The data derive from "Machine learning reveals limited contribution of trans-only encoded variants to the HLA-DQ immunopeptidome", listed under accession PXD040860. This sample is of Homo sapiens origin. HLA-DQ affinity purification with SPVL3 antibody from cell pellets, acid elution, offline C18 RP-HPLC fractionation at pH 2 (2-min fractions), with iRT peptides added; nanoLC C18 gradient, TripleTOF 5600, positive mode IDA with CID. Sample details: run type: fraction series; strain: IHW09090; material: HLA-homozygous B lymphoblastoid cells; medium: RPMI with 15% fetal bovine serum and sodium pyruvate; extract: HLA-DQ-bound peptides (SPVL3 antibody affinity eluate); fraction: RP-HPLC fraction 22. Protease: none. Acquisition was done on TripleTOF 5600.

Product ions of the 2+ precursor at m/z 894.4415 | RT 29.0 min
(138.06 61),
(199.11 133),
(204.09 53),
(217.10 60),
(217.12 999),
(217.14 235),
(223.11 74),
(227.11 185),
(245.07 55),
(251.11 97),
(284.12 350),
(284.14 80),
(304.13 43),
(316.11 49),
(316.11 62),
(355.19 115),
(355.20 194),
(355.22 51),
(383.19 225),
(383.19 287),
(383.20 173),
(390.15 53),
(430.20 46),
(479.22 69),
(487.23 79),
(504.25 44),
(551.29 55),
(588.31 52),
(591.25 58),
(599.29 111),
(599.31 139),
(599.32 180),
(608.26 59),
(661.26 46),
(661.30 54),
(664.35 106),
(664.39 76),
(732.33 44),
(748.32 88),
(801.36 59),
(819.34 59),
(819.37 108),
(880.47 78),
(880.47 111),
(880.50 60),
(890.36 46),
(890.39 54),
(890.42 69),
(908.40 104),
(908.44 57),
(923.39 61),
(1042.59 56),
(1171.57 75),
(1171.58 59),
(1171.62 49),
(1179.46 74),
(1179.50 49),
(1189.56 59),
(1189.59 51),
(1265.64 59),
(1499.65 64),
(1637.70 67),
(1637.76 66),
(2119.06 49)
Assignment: SYLDEAASAPAIPEGVPT
Certainty: strong, 90%
Modified residues: none; Precursor mass error: +3.3 ppm; Bonds covered: 6 of 17; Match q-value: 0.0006; Protein: Charged multivesicular body protein 5 (CHMP5, Q9NZZ3); Position in protein: 181-198
Peak identities:
| m/z | ion |
|---|---|
| 199.11 | y2-H2O |
| 217.12 | y2 |
| 223.11 | a2 |
| 251.11 | b2 |
| 284.12 | int(PEG) |
| 316.11 | int(DEA) |
| 383.19 | int(PEGV) |
| 479.22 | b4 |
| 599.31 | y6 |
| 608.26 | b5 |
| 732.33 | b7-H2O |
| 819.34 | b8-H2O |
| 880.47 | y9 |
| 890.39 | b9-H2O |
| 908.40 | b9 |
| 1171.57 | b12-H2O |
| 1189.56 | b12 |